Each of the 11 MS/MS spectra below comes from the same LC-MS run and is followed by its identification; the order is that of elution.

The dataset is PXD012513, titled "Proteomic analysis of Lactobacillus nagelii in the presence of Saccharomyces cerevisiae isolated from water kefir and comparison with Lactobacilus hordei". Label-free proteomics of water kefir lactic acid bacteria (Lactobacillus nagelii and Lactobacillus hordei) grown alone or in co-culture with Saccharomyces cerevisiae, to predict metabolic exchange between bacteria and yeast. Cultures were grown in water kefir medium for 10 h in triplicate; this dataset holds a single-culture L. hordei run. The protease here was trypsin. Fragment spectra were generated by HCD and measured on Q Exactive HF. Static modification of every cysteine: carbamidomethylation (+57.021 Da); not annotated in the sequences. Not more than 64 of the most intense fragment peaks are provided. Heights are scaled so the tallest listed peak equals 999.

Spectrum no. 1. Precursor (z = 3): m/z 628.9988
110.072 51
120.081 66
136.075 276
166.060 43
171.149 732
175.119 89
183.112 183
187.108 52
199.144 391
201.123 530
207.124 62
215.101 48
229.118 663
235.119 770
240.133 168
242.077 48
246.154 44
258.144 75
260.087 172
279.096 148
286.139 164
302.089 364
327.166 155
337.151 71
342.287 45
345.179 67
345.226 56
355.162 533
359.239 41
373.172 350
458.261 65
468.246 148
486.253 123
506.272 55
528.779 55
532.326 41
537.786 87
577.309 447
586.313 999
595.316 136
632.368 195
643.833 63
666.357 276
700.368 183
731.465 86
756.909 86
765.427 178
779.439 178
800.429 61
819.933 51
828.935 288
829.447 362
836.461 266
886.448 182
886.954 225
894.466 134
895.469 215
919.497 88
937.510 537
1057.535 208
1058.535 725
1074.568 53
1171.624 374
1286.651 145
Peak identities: 175.119 is y1+ | 246.154 is y2+ | 345.226 is y3+ | 595.316 is y5+ | 666.357 is y6+ | 765.427 is y7+ | 836.461 is y8+ | 937.510 is y9+ | 1074.568 is y10+ | 537.786 is y10++ | 1171.624 is y11+ | 586.313 is y11++ | 1286.651 is y12+ | 643.833 is y12++ | 700.368 is y13++ | 756.909 is y14++ | 800.429 is y15++ | 828.935 is y16++ | 886.448 is y17++ | 229.118 is b2+ | 286.139 is b3+ | 373.172 is b4+ | 486.253 is b5+ | 577.309 is y5-H2O+ | 919.497 is y9-H2O+ | 1057.535 is y10-NH3+ | 528.779 is y10-H2O++ | 819.933 is y16-H2O++ | 355.162 is b4-H2O+ | 468.246 is b5-H2O+ | 201.123 is a2+ | 258.144 is a3+ | 345.179 is a4+ | 458.261 is a5+ | 207.124 is internal PH-CO | 235.119 is internal PH | 242.077 is internal DGS-H2O | 260.087 is internal DGS | 506.272 is internal PHTAV | 110.072 is Imm-H | 136.075 is Imm-Y | 886.954 is y17++ isotope
What it could be: {"IDGSIIDPHTAVASYVAR": "99%"}
Bonds covered: 16 of 17
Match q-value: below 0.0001

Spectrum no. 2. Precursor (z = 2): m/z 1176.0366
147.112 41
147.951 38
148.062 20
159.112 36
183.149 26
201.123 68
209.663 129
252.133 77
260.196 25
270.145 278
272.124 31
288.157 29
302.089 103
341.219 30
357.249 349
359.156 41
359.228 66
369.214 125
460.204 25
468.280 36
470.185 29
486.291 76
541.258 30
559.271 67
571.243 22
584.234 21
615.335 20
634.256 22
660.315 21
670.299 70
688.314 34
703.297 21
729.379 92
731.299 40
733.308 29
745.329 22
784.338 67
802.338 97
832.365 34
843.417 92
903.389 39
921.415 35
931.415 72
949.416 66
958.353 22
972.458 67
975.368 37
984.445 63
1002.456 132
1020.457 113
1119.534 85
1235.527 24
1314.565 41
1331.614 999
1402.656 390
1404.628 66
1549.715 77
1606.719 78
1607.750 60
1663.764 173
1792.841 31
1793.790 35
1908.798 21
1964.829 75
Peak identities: 147.112 is y1+ | 260.196 is y2+ | 357.249 is y3+ | 486.291 is y4+ | 615.335 is y5+ | 729.379 is y6+ | 843.417 is y7+ | 972.458 is y8+ | 1119.534 is y9+ | 1331.614 is y11+ | 1402.656 is y12+ | 1549.715 is y13+ | 1606.719 is y14+ | 1663.764 is y15+ | 1964.829 is y18+ | 201.123 is b2+ | 288.157 is b3+ | 559.271 is b6+ | 688.314 is b7+ | 745.329 is b8+ | 949.416 is b10+ | 1020.457 is b11+ | 468.280 is y4-H2O+ | 1314.565 is y11-NH3+ | 270.145 is b3-H2O+ | 369.214 is b4-H2O+ | 541.258 is b6-H2O+ | 670.299 is b7-H2O+ | 784.338 is b9-H2O+ | 931.415 is b10-H2O+ | 1002.456 is b11-H2O+ | 660.315 is a7+ | 272.124 is internal VGD | 359.156 is internal SVGD | 470.185 is internal NEEP
What it could be: {"VTSVGDEGGFAPDFENNEEPLK": "99%"}
Bonds covered: 18 of 21
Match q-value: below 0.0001

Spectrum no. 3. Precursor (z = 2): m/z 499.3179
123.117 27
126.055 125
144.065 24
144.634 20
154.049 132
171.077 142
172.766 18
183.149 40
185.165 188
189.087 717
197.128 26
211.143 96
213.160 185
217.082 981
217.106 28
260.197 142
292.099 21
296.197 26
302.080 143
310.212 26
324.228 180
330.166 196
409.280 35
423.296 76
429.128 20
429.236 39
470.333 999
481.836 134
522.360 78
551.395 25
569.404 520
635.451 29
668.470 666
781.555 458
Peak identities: 260.197 is y2+ | 470.333 is y4+ | 569.404 is y5+ | 668.470 is y6+ | 781.555 is y7+ | 217.082 is b2+ | 330.166 is b3+ | 429.236 is b4+ | 189.087 is a2+ | 183.149 is internal PL-CO | 185.165 is internal IV-CO | 197.128 is internal VP | 211.143 is internal PL | 213.160 is internal IV | 296.197 is internal VVP | 310.212 is internal VPL | 324.228 is internal PLI | 409.280 is internal IVVP | 423.296 is internal VPLI
What it could be: {"SEIVVPLIK": "99%"}
Bonds covered: 5 of 8
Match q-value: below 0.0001

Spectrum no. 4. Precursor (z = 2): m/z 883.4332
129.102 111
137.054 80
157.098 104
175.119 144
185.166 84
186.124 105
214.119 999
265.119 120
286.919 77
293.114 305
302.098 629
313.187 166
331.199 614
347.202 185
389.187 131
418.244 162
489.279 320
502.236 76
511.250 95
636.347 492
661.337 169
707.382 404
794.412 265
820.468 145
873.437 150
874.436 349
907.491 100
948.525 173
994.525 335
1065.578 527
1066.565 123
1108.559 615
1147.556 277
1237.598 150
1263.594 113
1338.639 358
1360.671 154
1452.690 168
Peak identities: 331.199 is y3+ | 661.337 is y6+ | 874.436 is y8+ | 1147.556 is y10+ | 1360.671 is y13+ | 293.114 is b2+ | 129.102 is y1-H2O+ | 313.187 is y3-H2O+ | 502.236 is b5-H2O+ | 265.119 is a2+
What it could be: {"EYIGGVCLNVGCIPSK": "90%"}
Bonds covered: 6 of 15
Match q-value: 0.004
Apparently also in the isolation window: VNVNTECQLAFAAATR (2+), giving 175.119 is y1+ | 214.119 is b2+ | 347.202 is y3+ | 418.244 is y4+ | 489.279 is y5+ | 636.347 is y6+ | 707.382 is y7+ | 820.468 is y8+ | 948.525 is y9+ | 1108.559 is y10+ | 1237.598 is y11+ | 1452.690 is y13+

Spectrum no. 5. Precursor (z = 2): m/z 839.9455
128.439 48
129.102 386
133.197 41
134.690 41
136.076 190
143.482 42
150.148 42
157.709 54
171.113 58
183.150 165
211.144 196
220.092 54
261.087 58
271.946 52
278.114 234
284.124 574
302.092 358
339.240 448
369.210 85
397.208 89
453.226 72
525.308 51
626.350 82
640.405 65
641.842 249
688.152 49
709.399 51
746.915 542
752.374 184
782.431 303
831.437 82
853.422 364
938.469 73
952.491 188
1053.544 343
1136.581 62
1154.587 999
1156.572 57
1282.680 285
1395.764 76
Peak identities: 453.226 is y3+ | 752.374 is y6+ | 853.422 is y7+ | 952.491 is y8+ | 1053.544 is y9+ | 1154.587 is y10+ | 1282.680 is y11+ | 641.842 is y11++ | 1395.764 is y12+ | 746.915 is y13++ | 782.431 is y14++ | 284.124 is b3+ | 397.208 is b4+ | 525.308 is b5+ | 626.350 is b6+ | 1136.581 is y10-H2O+ | 369.210 is a4+ | 831.437 is precursor-NH3++ | 171.113 is internal GL | 183.150 is internal PL-CO | 211.144 is internal PL | 339.240 is internal PLK | 640.405 is internal PLKTTV
What it could be: {"DAPLKTTVTGLEMFR": "99%"}
Bonds covered: 10 of 14
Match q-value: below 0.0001

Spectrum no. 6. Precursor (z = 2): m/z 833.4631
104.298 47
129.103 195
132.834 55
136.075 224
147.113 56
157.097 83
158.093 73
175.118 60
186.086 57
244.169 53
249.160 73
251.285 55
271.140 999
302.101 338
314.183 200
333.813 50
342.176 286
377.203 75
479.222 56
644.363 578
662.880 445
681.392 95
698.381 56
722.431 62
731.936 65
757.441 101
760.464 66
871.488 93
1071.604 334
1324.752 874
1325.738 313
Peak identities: 147.113 is y1+ | 377.203 is y3+ | 644.363 is y6+ | 757.441 is y7+ | 871.488 is y8+ | 1071.604 is y10+ | 1324.752 is y13+ | 662.880 is y13++ | 157.097 is b2+ | 271.140 is b3+ | 342.176 is b4+ | 479.222 is b6-NH3+ | 129.103 is a2+ | 314.183 is a4+ | 158.093 is internal NA-CO | 186.086 is internal NA
What it could be: {"GVNAPGVSINLPGITEK": "99%"}
Bonds covered: 9 of 16
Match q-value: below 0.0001

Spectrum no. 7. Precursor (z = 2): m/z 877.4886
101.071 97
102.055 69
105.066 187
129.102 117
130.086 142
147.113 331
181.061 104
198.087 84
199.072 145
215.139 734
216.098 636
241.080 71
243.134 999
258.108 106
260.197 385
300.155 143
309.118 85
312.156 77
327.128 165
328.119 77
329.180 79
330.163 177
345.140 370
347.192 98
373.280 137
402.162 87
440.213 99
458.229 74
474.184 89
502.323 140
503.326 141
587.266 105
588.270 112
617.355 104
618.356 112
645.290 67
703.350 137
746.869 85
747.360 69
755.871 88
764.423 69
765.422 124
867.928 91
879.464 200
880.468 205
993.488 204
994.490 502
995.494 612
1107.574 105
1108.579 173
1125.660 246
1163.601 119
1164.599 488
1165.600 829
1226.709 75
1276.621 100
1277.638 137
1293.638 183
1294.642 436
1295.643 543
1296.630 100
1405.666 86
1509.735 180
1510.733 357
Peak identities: 147.113 is y1+ | 260.197 is y2+ | 1125.660 is y11+ | 1226.709 is y12+ | 300.155 is b3+ | 129.102 is y1-H2O+ | 130.086 is y1-NH3+ | 101.071 is Imm-Q | 102.055 is Imm-E
What it could be: {"ADIVETPAIIQQASGLK": "90%"}
Bonds covered: 5 of 16
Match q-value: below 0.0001

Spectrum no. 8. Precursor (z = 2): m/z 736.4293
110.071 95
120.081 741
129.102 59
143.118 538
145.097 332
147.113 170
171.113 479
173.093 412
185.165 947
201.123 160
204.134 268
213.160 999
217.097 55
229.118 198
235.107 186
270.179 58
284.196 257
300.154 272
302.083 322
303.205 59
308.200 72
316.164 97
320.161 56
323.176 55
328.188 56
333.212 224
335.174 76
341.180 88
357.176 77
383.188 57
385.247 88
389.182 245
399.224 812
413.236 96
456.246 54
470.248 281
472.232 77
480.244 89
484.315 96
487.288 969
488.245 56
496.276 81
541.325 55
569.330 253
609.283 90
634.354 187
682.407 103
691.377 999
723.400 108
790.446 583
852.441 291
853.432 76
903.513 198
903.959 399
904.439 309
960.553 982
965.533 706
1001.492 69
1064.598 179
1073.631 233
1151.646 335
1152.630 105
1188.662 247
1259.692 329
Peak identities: 147.113 is y1+ | 204.134 is y2+ | 303.205 is y3+ | 487.288 is y5+ | 634.354 is y6+ | 691.377 is y7+ | 790.446 is y8+ | 960.553 is y10+ | 1073.631 is y11+ | 1188.662 is y12+ | 1259.692 is y13+ | 213.160 is b2+ | 284.196 is b3+ | 399.224 is b4+ | 569.330 is b6+ | 682.407 is b7+ | 129.102 is y1-H2O+ | 1064.598 is b11-H2O+ | 1151.646 is b12-H2O+ | 185.165 is a2+ | 143.118 is internal IG-CO | 171.113 is internal IG | 201.123 is internal DI-CO | 229.118 is internal DI | 270.179 is internal GLV | 300.154 is internal LAD | 341.180 is internal PSVG | 357.176 is internal ADIG | 389.182 is internal GFPS | 413.236 is internal LADI | 120.081 is Imm-F
What it could be: {"VLADIGLVGFPSVGK": "99%"}
Bonds covered: 12 of 14
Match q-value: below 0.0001

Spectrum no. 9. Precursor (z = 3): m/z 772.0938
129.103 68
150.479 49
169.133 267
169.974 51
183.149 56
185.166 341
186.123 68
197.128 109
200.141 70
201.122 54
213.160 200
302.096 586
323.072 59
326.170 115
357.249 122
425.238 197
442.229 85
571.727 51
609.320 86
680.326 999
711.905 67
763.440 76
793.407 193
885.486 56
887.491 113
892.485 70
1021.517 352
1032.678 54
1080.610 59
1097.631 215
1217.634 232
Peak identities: 680.326 is y6+ | 793.407 is y7+ | 892.485 is y8+ | 1021.517 is y9+ | 1217.634 is y11+ | 609.320 is y11++ | 213.160 is b2+ | 442.229 is b4+ | 887.491 is b8+ | 1097.631 is b10+ | 711.905 is b13++ | 129.103 is y1-H2O+ | 1080.610 is b10-NH3+ | 185.166 is a2+ | 169.133 is internal PV-CO | 186.123 is internal GK | 197.128 is internal PV | 326.170 is internal PVE | 425.238 is internal PVEV
What it could be: {"LVDNLGKFPLPVEVIPYGSEK": "90%"}
Bonds covered: 8 of 20
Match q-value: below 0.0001

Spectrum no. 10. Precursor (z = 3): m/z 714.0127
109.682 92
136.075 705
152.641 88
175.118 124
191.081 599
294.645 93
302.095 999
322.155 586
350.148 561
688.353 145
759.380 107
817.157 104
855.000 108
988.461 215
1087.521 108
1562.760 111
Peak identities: 175.118 is y1+ | 688.353 is y6+ | 759.380 is y7+ | 988.461 is y9+ | 1087.521 is y10+ | 350.148 is b2+ | 322.155 is a2+ | 136.075 is Imm-Y
What it could be: {"YWASLGDLFVNDAFGTAHR": "90%"}
Bonds covered: 6 of 18
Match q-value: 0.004

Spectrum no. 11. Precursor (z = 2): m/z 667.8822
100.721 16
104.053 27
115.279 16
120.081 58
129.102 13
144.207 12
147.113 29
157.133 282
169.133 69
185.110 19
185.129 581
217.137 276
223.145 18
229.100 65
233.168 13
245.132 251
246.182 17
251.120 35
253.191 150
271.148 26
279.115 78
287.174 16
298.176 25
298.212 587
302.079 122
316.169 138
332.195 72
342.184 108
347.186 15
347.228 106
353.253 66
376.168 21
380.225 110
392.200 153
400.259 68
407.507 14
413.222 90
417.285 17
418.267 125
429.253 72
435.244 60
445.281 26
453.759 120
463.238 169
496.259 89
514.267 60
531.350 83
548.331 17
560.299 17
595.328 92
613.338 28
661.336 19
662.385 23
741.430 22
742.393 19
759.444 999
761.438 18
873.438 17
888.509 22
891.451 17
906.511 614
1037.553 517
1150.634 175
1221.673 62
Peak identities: 147.113 is y1+ | 246.182 is y2+ | 347.228 is y3+ | 418.267 is y4+ | 531.350 is y5+ | 662.385 is y6+ | 759.444 is y7+ | 380.225 is y7++ | 906.511 is y8+ | 453.759 is y8++ | 1037.553 is y9+ | 1150.634 is y10+ | 1221.673 is y11+ | 185.129 is b2+ | 298.212 is b3+ | 429.253 is b4+ | 129.102 is y1-H2O+ | 400.259 is y4-H2O+ | 741.430 is y7-H2O+ | 888.509 is y8-H2O+ | 157.133 is a2+ | 217.137 is internal IM-CO | 229.100 is internal PM | 245.132 is internal IM | 251.120 is internal MF-CO | 279.115 is internal MF | 316.169 is internal AIM | 342.184 is internal PMI | 376.168 is internal MFP | 392.200 is internal IMF | 413.222 is internal PMIA | 463.238 is internal AIMF | 514.267 is internal PMIAT | 613.338 is internal PMIATV | 104.053 is Imm-M | 120.081 is Imm-F
What it could be: {"LAIMFPMIATVK": "99%"}
Bonds covered: 11 of 11
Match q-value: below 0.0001